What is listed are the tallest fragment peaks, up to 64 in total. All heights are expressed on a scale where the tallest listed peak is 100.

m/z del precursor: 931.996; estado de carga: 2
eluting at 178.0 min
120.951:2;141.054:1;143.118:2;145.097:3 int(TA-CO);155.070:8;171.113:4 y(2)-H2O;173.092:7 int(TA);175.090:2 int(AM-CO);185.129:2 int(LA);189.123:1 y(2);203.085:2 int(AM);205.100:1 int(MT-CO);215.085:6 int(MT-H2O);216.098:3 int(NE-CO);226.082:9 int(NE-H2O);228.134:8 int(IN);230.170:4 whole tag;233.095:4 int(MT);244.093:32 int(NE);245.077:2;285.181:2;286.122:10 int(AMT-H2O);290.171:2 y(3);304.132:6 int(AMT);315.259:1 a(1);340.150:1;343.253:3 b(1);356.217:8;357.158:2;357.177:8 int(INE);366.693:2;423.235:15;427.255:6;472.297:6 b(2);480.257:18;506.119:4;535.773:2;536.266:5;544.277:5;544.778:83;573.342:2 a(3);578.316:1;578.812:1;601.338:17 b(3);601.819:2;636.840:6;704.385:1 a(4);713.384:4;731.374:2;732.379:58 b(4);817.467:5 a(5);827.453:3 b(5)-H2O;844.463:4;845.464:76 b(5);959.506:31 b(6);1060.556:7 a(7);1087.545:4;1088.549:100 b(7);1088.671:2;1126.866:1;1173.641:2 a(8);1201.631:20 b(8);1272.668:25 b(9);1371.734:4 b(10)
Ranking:
  [TMT6plex]-LEEMINELAVAMTAV (prob. 99%)
Chemical formula: C78[13C]4H140N17[15N]O26S2
Calculated mass: 1861.9732 Da
Backbone bonds with an ion: 12 of 14
Taxon: Homo sapiens
Precursor neutral mass: 1861.977 Da
Order not fixed by the main ion series: A11-M12, A14-V15

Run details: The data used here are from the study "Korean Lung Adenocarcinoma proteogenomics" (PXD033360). Species of origin: Homo sapiens. Sample details: material: lung tissue; clinical group: never-smoker lung adenocarcinoma without EGFR or ALK alteration; extract: tryptic peptides, high-pH reversed-phase fraction, global proteome; fraction: 10. The peptides result from digestion with trypsin. Fragmentation by HCD; spectra measured on Q Exactive.